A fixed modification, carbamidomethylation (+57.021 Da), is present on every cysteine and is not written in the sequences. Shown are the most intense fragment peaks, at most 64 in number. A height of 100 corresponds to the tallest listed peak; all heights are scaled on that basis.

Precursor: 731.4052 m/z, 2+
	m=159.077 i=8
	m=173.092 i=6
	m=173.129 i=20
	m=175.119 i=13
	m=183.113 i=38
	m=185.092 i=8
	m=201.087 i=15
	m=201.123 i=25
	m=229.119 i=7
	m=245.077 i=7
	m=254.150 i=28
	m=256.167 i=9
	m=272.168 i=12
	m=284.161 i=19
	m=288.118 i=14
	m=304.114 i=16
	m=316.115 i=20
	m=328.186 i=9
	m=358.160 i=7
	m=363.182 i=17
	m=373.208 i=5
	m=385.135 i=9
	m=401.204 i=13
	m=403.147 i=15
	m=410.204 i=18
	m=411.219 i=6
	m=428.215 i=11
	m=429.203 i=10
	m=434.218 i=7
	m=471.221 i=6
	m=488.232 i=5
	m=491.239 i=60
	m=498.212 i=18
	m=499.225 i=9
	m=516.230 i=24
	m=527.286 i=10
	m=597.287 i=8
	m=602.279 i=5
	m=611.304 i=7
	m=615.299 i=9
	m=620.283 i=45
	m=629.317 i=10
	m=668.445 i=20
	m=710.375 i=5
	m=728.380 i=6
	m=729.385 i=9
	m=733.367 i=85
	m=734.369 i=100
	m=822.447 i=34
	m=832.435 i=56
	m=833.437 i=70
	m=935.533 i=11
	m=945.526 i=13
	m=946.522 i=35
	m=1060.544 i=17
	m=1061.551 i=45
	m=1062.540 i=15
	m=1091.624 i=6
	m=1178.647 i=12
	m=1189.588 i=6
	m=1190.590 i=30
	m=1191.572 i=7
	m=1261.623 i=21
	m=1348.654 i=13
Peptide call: (+42.01)-AAVSGVLPQVPEPR [99%]
Chemical formula: C65H108N18O20
Explained intensity: 12%
Protein: ATP-dependent RNA helicase (DDX31, A0AAA9RRF7)
Position in protein: 2-15
Organism: Bos taurus
Measured neutral mass: 1460.796 Da
Annotation: 822.447 (y7); 284.161 (b3); 410.204 (b5-H2O); 175.119 (y1); 1178.647 (y11); 428.215 (b5); 935.533 (y8); 527.286 (b6); 256.167 (a3); 185.092 (b2); 1091.624 (y10)
Likely also present: LSAEDLVLEGAGMR [z=2] - 201.123 (b2); 363.182 (y3); 401.204 (b4); 434.218 (y4); 491.239 (y5); 516.230 (b5); 620.283 (y6); 629.317 (b6); 728.380 (b7); 733.367 (y7); 832.435 (y8); 945.526 (y9); 1060.544 (y10); 1189.588 (y11)

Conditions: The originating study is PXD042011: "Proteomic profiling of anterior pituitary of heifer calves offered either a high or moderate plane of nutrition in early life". Source organism: Bos taurus. Sample details: material: anterior pituitary; treatment: high plane of nutrition; time: 21 weeks of age. Digestion was done with trypsin. Instrument: Q Exactive HF; fragmentation: HCD.